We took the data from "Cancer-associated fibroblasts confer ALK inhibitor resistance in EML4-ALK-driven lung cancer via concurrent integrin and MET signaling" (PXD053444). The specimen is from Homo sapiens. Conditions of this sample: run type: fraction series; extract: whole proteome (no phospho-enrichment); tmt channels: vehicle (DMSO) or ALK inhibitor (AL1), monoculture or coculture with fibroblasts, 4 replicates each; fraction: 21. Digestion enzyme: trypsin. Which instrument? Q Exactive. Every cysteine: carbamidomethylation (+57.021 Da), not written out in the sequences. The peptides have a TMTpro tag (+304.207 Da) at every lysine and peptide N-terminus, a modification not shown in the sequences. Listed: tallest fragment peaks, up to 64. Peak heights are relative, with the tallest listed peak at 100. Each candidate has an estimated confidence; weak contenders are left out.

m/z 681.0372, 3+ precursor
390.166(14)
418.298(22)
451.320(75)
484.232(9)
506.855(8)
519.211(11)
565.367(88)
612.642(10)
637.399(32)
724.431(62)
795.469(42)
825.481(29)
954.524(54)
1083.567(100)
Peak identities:
451.320  y1 +K
637.399  y2 +W
724.431  y3 +S
795.469  y4 +A
418.298  b1 +I
565.367  b2 +F
825.481  b4 +PY
954.524  b5 +E
1083.567  b6 +E
390.166  internal PYE
519.211  internal PYEE
Candidate: IFPYEEYASWK
ID confidence: very strong
PTMs: only the fixed ones
Molecular formula: C87[13C]14H143N15[15N]4O25
Calculated monoisotopic mass: 2040.0854 Da
Precursor mass error: +2.2 ppm
Backbone bonds with an ion: 9 of 10
From protein: TGF-beta receptor type-2 (TGFBR2, P37173)
Residues: 278-288
Species: Homo sapiens
Observed mass: 2040.090 Da
Residues the ladder does not order: P3-Y4